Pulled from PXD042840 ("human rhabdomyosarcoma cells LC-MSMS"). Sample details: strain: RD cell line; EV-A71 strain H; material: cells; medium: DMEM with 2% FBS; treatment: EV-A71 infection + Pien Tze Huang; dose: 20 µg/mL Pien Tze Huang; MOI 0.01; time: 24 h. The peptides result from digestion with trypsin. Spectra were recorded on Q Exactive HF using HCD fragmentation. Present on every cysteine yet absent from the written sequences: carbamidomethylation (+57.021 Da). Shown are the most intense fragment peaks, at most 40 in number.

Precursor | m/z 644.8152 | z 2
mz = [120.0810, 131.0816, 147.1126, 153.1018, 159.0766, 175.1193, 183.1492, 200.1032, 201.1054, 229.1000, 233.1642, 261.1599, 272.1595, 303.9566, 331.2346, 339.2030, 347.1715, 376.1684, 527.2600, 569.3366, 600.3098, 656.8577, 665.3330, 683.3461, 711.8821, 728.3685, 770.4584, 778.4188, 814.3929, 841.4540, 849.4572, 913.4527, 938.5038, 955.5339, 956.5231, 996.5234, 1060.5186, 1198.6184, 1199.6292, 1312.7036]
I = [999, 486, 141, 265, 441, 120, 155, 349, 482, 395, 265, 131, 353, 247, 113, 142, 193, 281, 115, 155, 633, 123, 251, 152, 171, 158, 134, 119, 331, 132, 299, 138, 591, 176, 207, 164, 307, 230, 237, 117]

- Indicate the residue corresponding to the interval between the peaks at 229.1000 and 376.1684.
  The gap is 147.0684, which matches phenylalanine (F), residue mass 147.0684.

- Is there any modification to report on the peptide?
  No, none to report.

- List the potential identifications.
  PMFVMGVNHEK
Confidence: confident
Alternative assignments: none

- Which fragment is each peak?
  147.1126 y1 +K; 527.2600 y4 +NHE; 683.3461 y6 +GV; 814.3929 y7 +M; 913.4527 y8 +V; 1060.5186 y9 +F; 229.1000 b2 +PM; 376.1684 b3 +F; 665.3330 y6-18; 201.1054 a2; 120.0810 immonium F

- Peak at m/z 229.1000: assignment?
  The ion b2 gives the peak at m/z 229.1000; it corresponds to the first 2 residues (PM), charge 1+.